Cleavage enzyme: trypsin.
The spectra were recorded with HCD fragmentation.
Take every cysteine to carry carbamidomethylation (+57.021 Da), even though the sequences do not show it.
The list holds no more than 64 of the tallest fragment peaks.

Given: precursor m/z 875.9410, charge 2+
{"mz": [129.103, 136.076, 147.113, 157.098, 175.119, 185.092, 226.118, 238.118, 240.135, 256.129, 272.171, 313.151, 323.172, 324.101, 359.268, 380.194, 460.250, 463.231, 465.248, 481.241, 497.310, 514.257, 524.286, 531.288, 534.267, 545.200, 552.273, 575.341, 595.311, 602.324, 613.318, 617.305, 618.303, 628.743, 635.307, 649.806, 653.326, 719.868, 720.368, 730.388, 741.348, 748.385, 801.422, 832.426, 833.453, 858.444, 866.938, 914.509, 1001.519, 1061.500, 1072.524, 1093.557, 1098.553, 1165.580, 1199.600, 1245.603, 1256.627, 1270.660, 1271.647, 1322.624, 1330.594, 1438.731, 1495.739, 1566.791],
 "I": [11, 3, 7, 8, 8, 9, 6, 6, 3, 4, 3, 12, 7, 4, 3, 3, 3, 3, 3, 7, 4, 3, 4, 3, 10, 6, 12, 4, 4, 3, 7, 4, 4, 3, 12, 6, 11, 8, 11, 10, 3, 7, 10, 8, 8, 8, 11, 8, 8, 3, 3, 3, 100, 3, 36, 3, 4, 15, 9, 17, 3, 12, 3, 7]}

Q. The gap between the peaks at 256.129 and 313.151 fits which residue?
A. A residue mass of 57.021, that of glycine (G), matches the observed gap of 57.022.

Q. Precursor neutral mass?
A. Result 1749.867 Da; calc: (m/z − 1.00728) × 2.

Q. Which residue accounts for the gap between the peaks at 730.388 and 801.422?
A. The interval measures 71.034 and matches alanine (A), residue mass 71.037.

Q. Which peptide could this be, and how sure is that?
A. SPAGPAATPAQ[Deamidated]AQAASTPR
Assignment confidence: secure

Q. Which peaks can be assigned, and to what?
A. {"a2": 157.10, "y1": 175.12, "b2": 185.09, "internal-PAG": 226.12, "b3-18": 238.12, "internal-PAA": 240.14, "b3": 256.13, "y2": 272.17, "b4": 313.15, "internal-PAGP": 323.17, "y4": 460.25, "b6-18": 463.23, "internal-PAGPAA": 465.25, "b6": 481.24, "y5-17": 514.26, "a7": 524.29, "y5": 531.29, "b7-18": 534.27, "b7": 552.27, "y6": 602.32, "b8-18": 635.31, "b8": 653.33, "y15(2+)": 719.87, "y15(2+) iso1": 720.37, "y7": 730.39, "y16(2+)": 748.39, "y8": 801.42, "y18(2+)": 832.43, "p-18(2+)": 866.94, "y11": 1098.55, "y12": 1199.60, "y15": 1438.73, "y16": 1495.74, "y17": 1566.79}

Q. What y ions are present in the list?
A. y1, y2, y4, y5, y6, y7, y8, y11, y12, y15, y16, y17 and y18.

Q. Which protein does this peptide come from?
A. Treacle protein (TCOF1, Q13428), residues 967 to 985.

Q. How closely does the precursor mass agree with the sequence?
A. Theoretical m/z 875.9396; mass error +1.6 ppm.